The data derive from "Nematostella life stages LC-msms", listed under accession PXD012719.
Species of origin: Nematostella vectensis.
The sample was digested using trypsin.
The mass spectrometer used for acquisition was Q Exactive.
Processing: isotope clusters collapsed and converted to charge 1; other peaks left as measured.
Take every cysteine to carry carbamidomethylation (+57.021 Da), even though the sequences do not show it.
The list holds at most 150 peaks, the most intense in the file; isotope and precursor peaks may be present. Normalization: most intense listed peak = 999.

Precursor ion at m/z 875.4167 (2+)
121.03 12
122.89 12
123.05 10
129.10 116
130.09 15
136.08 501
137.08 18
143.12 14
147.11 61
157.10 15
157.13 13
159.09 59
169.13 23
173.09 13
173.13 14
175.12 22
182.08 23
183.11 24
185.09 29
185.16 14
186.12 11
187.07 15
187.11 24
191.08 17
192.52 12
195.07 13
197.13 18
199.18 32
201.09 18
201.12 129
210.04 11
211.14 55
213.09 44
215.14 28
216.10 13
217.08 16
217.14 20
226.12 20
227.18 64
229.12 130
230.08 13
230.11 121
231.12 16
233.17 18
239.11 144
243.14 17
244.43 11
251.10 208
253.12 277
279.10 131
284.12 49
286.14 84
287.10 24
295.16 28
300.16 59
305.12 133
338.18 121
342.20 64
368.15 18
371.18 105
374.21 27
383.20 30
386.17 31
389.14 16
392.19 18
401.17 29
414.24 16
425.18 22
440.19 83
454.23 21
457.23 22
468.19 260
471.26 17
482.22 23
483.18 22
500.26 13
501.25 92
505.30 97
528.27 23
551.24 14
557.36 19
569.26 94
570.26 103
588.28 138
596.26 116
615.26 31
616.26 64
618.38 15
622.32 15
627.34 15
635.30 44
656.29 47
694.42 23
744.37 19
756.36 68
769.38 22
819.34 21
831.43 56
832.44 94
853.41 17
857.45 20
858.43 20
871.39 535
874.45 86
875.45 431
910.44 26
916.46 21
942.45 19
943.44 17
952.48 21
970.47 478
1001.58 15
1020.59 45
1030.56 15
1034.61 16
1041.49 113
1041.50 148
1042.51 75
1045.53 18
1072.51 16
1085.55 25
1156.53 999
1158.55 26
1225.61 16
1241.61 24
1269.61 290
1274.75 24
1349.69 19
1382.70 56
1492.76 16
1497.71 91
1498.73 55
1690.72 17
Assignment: THVYSPADVADIIDYA 0.99
Mass error: -3.9 ppm; Explained intensity: 60%; Protein's organism: Nematostella vectensis; Cleavage: one end was not made by the enzyme; Order taken from the database: T1-H2, P6-A7, Y15-A16
Peaks accounted for: 253.12: y_2, 368.15: y_3, 239.11: b_2, 338.18: b_3, 501.25: b_4, 588.28: b_5, 756.36: b_7, 871.39: b_8, 970.47: b_9, 1041.50: b_10, 1156.53: b_11, 1269.61: b_12, 635.30: b_12(2+), 1382.70: b_13, 1497.71: b_14, 570.26: b_5-18, 157.10: internal SP-28, 185.09: internal SP, 187.07: internal AD, 199.18: internal II-28, 201.12: internal DI-28, 227.18: internal II, 229.12: internal DI, 251.10: internal YS, 279.10: internal DY, 284.12: internal PAD, 286.14: internal ADV, 300.16: internal ADI, 342.20: internal DII, 383.20: internal PADV, 401.17: internal DVAD, 454.23: internal PADVA, 457.23: internal DIID, 569.26: internal PADVAD, 136.08: Imm-Y, 137.08: Imm-Y isotope, 1042.51: b_10 isotope